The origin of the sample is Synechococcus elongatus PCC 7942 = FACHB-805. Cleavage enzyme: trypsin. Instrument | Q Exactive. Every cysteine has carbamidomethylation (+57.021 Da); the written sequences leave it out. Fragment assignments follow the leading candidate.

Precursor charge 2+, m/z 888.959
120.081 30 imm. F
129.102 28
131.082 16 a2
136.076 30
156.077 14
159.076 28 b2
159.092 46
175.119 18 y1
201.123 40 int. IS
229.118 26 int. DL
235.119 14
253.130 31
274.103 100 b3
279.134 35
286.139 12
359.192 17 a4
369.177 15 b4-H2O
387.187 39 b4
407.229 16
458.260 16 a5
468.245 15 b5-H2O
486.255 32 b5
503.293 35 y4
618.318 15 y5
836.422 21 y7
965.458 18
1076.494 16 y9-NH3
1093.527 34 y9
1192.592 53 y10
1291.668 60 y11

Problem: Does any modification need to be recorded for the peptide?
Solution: No modifications to list.

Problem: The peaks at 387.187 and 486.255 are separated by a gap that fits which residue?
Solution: Subtraction gives 99.068, which matches the residue mass of valine (V) (99.068).

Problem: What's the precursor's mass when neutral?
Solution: Subtract 1.00728 from the m/z and multiply the result by 2: 1775.903 Da.

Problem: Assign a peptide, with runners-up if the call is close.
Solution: SADLVVVQEFADQISR
Probability: 0.99